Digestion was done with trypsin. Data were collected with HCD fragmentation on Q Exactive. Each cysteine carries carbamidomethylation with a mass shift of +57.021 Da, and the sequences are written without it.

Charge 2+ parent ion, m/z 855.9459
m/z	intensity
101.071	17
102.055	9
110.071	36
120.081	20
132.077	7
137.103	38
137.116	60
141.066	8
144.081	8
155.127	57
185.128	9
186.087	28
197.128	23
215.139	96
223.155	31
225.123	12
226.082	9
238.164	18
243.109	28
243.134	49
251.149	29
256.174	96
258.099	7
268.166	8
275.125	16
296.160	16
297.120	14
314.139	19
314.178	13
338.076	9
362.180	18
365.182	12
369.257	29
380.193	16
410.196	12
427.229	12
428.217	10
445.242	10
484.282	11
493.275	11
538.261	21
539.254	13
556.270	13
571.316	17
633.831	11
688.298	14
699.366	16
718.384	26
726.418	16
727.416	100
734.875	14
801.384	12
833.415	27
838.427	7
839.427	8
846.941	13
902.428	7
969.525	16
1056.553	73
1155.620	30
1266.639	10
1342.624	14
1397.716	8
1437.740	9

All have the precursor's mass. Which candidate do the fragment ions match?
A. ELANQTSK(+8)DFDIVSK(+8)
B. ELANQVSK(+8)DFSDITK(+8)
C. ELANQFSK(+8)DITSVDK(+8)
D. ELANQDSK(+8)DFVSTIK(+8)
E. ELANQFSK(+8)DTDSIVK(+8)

The answer is B, ELANQVSK(+8)DFSDITK(+8).

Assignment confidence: confident, 99%
Fragment matches:
a2: 215.14
y2: 256.17
y9: 1056.55
y1-H2O: 137.12
y1: 155.13
b2: 243.13
y10: 1155.62
y3: 369.26
int NQ: 243.11
int AN: 186.09
y7: 833.42
y6: 718.38
b5-H2O: 538.26
immonium F: 120.08
y2-H2O: 238.16
y5: 571.32
immonium Q: 101.07
y12 2+: 699.37
b3-H2O: 296.16
y8: 969.53
y13 2+: 734.88
b12: 1342.62
precursor-H2O 2+: 846.94
b5-NH3: 539.25
b5: 556.27
b2-H2O: 225.12
b4-H2O: 410.20
int LANQ: 427.23
y4: 484.28
y11-NH3 2+: 633.83
y11-NH3: 1266.64
b4: 428.22
a1: 102.06
int LA: 185.13
y12: 1397.72